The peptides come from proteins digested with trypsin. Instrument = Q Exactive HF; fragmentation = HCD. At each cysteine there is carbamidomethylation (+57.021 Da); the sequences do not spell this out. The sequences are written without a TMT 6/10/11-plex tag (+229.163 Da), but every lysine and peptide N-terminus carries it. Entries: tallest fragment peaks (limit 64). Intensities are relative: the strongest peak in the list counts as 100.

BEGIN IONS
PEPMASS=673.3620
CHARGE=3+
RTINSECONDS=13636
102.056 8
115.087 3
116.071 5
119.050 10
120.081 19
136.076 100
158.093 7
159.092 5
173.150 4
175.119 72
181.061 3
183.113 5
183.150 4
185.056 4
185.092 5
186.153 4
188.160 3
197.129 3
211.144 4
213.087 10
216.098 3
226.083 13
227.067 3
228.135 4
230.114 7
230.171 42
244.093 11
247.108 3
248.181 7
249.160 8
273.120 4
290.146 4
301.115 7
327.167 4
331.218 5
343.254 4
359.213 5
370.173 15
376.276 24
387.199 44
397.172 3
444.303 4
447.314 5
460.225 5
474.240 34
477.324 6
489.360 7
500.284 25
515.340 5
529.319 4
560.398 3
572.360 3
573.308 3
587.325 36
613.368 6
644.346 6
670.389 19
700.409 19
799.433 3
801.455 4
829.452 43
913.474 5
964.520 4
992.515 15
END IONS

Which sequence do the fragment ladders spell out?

Given a precursor m/z of 673.3620 and a charge of 3+, the neutral mass equals 2017.064 Da.

From a start of water plus a proton (19.018), the y ions read from the C-terminal end:
y1 175.119: +156.101 = R
y2 290.146: +115.027 = D
y3 387.199: +97.053 = P
y4 500.284: +113.085 = L/I
y5 613.368: +113.084 = L/I
y6 670.389: +57.021 = G
y7 799.433: +129.044 = E
y8 913.474: +114.041 = N
The gap from the last y ion to the whole peptide (MH+) is 1104.60, which corresponds to a gap, left open

b series | from N-terminus | start H+ (1.007):
b1 359.213: +358.206 = E with the terminal +229.16
b2 474.240: +115.027 = D
b3 587.325: +113.085 = L/I
b4 700.409: +113.084 = L/I
b5 829.452: +129.043 = E
b6 992.515: +163.063 = Y

Across the two ladders, b 992.515 to the complement of y 913.474: 113.09 = L/I

The peptide in the match is EDLLEYLNEGIIPDR, at 2017.057 Da by calculation. Telling L from I takes more than these masses.

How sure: confident, 99%
Fragment annotation:
| m/z | ion |
|---|---|
| 136.076 | Imm-Y |
| 175.119 | y1 |
| 387.199 | y3 |
| 829.452 | b5 |
| 230.171 | tag ion |
| 587.325 | b3 |
| 474.240 | b2 |
| 500.284 | y4 |
| 700.409 | b4 |
| 670.389 | y6 |
| 370.173 | y3-NH3 |
| 992.515 | b6 |
| 226.083 | NE-H2O internal |
| 244.093 | NE internal |
| 213.087 | PD internal |
| 102.056 | Imm-E |
| 301.115 | NEG internal |
| 158.093 | y1-NH3 |
| 613.368 | y5 |
| 359.213 | b1 |
| 331.218 | a1 |
| 913.474 | y8 |
| 185.092 | PD-CO internal |
| 211.144 | IP internal |
| 273.120 | y2-NH3 |
| 183.150 | IP-CO internal |
| 228.135 | LN internal |
| 801.455 | a5 |
| 290.146 | y2 |
| 964.520 | a6 |
| 216.098 | NE-CO internal |
| 799.433 | y7 |